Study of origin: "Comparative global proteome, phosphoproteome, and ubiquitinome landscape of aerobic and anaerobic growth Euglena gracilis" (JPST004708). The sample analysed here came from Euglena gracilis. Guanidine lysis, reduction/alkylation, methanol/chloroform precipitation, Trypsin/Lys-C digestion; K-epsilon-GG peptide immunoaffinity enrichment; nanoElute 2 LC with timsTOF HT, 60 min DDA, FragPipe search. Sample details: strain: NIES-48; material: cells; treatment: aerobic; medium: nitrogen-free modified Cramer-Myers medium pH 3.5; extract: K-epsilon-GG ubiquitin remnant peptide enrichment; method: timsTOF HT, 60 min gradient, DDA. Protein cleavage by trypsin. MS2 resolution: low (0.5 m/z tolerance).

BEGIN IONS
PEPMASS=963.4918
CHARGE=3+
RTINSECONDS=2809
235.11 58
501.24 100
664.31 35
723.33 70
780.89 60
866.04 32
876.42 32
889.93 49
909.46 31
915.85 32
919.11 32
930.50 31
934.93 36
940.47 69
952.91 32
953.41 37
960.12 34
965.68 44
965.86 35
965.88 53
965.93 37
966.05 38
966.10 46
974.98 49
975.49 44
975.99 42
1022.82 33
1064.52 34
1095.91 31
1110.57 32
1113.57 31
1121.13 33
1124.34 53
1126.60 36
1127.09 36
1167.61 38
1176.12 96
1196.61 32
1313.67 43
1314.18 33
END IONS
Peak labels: y5 501.24, y21(2+) 1176.12, b13(2+) 723.33, y8 940.47, a2 235.11, b16(2+) 889.93, b18(2+) 974.98, y24(2+) 1313.67, y11 1167.61, y20(2+) 1126.60, y6 664.31, y10 1110.57, y24(3+) 876.42, b20(2+) 1113.57, y25(3+) or b17-H2O(2+) 909.46
Peptide: YVGSMVSDVHRTILYGGIYLYPADAK, probable, 90%
Mods: none
Chemical formula: C133H202N32O38S
Calculated monoisotopic mass: 2887.4579 Da
Share of listed intensity explained: 45%
Bonds covered: 9 of 25
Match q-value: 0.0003
Observed mass: 2887.454 Da
Stretches of unproven order: Y1-V2, G3-M5, S7-I13, L14-Y15, G17-I18, Y19-L20, P22-K26